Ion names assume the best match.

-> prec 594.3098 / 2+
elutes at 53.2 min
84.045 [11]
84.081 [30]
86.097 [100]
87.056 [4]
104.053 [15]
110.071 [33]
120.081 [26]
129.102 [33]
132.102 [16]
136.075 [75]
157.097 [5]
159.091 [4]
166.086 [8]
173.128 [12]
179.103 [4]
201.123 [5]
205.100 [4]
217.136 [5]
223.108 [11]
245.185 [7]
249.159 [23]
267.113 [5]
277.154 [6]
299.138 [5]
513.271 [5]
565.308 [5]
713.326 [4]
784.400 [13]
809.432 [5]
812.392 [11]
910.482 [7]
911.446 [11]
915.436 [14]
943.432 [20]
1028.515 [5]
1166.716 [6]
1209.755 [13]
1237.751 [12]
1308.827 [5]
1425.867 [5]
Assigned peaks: 132.102: y1 | 245.185: y2 | 713.326: b5 | 812.392: b6 | 943.432: b7 | 299.138: a2 | 784.400: a6 | 915.436: a7 | 84.045: imm. E-H2O | 86.097: imm. L/I | 104.053: imm. M | 136.075: imm. Y
Peptide call: YYTREVMLI (prob. 0.99)
Calculated mass: 1186.6056 Da
Precursor error: -0.5 ppm
Bond coverage: 4 of 8
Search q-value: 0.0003
Neutral mass: 1186.605 Da
Residues the ladder does not order: Y1-E5

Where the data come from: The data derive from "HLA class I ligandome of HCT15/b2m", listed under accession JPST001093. Material from Homo sapiens was analysed. Take into account that no protease digestion was applied to these peptides. Data were collected on Q Exactive.